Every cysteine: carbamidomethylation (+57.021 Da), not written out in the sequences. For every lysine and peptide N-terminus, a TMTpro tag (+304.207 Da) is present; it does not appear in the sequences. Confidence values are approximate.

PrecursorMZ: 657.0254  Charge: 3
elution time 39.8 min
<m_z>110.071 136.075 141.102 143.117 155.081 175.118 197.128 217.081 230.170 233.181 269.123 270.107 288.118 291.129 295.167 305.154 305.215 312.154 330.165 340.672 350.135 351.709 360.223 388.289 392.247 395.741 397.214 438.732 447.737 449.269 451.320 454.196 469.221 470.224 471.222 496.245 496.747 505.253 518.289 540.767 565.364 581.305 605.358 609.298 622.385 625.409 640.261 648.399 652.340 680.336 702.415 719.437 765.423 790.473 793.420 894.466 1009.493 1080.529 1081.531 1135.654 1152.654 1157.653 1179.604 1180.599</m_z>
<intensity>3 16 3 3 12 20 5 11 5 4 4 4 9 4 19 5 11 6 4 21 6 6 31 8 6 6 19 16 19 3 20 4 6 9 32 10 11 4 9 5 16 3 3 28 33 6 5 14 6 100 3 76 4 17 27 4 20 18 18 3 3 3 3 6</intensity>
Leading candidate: SGCALTDAVAPGNK - confident, 99%
Monoisotopic mass: 1968.0596 Da | Matched intensity: 62% | Backbone bonds with an ion: 13 of 13 | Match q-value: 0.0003 | Protein: Ribosome quality control complex subunit TCF25 (TCF25, Q9BQ70) | Location: 81-94 | Precursor neutral mass: 1968.054 Da | Residues whose order the peaks leave open: none
Fragment ions: 155.08 int(PG); 217.08 int(TD); 269.12 int(PGN); 270.11 int(TDA-H2O); 288.12 int(TDA); 305.22 tag ion; 312.15 int(LTD-H2O); 330.17 int(LTD); 351.71 y(4)-NH3(2+); 360.22 y(4)(2+); 392.25 b(1); 395.74 y(5)(2+); 449.27 b(2); 451.32 y(1); 565.36 y(2); 581.31 a(3); 605.36 y(3)-NH3; 609.30 b(3); 622.39 y(3); 652.34 a(4); 680.34 b(4); 702.42 y(4)-NH3; 719.44 y(4); 765.42 a(5); 790.47 y(5); 793.42 b(5); 894.47 b(6); 1009.49 b(7); 1080.53 b(8); 1081.53 b(8)+i; 1179.60 b(9)

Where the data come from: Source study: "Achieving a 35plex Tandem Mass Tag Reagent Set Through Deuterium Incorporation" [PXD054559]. Species of origin: Homo sapiens. Sample details: material: cells. Digestion of the proteins employed trypsin. How were the ions fragmented? By HCD.